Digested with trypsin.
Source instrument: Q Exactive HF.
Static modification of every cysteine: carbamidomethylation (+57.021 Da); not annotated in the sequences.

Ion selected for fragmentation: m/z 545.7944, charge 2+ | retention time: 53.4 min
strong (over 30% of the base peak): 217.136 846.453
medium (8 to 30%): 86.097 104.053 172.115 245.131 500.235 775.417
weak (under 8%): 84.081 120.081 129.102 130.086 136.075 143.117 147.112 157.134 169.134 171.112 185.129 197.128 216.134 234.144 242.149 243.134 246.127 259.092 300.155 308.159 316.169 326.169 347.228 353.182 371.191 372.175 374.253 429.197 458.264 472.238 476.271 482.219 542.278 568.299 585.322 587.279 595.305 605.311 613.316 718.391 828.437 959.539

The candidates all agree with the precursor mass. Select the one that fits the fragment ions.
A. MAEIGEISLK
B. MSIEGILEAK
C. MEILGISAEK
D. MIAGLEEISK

The answer is D.

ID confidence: 0.99
Fragment matches:
mz,ion
217.136,a2
846.453,y8
86.097,immonium L/I
104.053,immonium M
245.131,b2
775.417,y7
347.228,y3
234.144,y2
476.271,y4
605.311,y5
259.092,int(EE)
372.175,int(LEE)
242.149,int(IAG)
429.197,int(GLEE)
129.102,y1-18
371.191,int(AGLE)
959.539,y9
147.112,y1
143.117,int(GL-28)
185.129,int(IA)
718.391,y6
84.081,immonium K-17
316.169,b3
157.134,int(IA-28)
171.112,int(GL)
243.134,int(LE)
300.155,int(GLE)
216.134,y2-18
458.264,y4-18
130.086,y1-17
828.437,y8-18